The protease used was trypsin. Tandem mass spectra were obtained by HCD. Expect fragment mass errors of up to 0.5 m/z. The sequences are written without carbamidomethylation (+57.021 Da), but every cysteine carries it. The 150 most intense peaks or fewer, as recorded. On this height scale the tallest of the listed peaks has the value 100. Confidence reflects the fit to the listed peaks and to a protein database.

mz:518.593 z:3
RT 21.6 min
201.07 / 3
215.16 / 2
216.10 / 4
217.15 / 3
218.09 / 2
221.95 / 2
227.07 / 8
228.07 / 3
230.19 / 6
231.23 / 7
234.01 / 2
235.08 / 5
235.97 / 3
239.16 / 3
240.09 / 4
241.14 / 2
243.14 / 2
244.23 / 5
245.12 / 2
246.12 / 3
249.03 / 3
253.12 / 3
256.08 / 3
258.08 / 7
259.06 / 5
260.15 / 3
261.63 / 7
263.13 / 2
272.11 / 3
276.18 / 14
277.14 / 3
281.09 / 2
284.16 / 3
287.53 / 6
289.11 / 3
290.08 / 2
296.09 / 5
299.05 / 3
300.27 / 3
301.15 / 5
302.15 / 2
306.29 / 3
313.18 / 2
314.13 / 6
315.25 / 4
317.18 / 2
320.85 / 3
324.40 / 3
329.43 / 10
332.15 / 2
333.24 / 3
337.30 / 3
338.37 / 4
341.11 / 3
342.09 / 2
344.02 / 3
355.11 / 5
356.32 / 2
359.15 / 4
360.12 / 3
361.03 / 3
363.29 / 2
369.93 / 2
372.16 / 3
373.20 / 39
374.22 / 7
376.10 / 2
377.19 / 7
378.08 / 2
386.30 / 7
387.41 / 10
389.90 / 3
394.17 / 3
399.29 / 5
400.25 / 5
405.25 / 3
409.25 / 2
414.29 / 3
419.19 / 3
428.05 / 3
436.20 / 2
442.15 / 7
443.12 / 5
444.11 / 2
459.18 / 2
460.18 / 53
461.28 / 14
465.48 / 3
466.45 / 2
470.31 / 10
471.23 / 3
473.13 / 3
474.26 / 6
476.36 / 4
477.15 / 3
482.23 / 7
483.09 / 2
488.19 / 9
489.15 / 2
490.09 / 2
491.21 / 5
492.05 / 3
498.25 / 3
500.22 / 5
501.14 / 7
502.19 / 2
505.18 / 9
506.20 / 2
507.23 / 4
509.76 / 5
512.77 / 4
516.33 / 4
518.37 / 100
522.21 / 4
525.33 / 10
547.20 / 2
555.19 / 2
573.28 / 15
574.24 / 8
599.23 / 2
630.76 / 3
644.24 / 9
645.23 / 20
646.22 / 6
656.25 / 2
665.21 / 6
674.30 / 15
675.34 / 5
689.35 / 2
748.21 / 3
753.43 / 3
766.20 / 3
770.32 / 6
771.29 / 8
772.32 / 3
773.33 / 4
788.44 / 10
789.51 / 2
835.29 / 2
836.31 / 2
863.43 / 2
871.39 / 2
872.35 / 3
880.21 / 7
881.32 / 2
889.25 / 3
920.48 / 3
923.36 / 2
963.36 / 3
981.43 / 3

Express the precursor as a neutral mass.
1552.757 Da [(m/z − 1.00728) × 3].

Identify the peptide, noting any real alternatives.
1) KFTQCTNTISPEK - confident, 99%

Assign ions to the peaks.
y3 373.20
y4 460.18
y5 573.28
y6 674.30
y7 788.44
y9++ 525.33
b3 377.19
b4 505.18
b5 665.21
b8 981.43
b8++ 491.21
y4-H2O 442.15
b4-NH3 488.19
b8-H2O++ 482.23
b2 or y2 276.18
precursor-H2O+++ 512.77
y3 iso1 374.22
b3 iso1 378.08
y4 iso1 461.28
b4-NH3 iso1 489.15
b4 iso1 506.20
y6 iso1 675.34
y7 iso1 789.51